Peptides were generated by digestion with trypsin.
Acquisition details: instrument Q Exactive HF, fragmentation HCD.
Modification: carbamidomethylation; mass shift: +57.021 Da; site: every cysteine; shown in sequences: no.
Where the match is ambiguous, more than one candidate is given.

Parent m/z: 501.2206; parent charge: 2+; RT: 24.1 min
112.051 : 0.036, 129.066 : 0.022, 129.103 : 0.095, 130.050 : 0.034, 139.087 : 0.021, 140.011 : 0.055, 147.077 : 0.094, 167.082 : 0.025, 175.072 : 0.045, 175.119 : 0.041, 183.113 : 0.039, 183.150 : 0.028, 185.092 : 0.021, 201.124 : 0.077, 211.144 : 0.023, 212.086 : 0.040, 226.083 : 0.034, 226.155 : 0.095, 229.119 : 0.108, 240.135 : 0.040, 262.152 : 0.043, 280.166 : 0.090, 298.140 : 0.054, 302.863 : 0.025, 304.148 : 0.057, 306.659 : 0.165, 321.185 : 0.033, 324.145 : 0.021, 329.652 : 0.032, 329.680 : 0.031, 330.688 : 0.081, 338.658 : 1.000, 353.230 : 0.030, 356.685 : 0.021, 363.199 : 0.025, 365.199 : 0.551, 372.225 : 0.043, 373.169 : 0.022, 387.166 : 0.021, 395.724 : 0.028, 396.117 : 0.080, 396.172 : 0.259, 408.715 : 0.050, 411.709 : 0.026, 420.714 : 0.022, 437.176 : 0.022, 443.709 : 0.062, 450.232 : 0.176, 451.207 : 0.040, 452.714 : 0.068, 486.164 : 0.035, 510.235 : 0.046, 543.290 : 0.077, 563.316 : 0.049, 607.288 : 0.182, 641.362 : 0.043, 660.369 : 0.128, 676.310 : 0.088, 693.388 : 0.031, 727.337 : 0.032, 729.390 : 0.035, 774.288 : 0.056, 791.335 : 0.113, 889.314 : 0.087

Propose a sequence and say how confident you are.
SSS[Phospho]PLSSTR
Match confidence: 99%

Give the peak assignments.
365.20 y7-98^2 | 450.23 y4 | 660.37 y6 | 147.08 a2 | 330.69 y6^2 | 408.72 y8-98^2 | 563.32 y5 | 175.07 b2 | 175.12 y1 | 729.39 y7-98 | 363.20 y3